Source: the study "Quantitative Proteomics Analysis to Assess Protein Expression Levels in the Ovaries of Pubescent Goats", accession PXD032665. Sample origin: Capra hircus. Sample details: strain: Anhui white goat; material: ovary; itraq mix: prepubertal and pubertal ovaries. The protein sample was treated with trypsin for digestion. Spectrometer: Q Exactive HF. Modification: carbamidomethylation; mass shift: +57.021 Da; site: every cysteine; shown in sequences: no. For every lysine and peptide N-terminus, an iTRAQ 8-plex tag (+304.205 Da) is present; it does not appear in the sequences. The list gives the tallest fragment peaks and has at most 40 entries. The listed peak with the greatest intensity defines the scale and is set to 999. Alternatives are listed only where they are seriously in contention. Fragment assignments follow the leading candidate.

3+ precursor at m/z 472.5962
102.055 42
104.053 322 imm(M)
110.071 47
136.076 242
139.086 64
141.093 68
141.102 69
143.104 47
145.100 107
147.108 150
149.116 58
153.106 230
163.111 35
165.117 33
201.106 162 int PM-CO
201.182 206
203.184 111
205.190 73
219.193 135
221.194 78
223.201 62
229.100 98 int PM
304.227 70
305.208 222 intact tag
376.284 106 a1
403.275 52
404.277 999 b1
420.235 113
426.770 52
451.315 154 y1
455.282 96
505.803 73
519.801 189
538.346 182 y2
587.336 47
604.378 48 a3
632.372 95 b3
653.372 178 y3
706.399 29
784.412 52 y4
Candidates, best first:
1. VPMMN(deam)SK: 0.99
Backbone bonds with an ion: 5 of 6
Observed mass: 1414.767 Da
Residues whose order the peaks leave open: P2-M3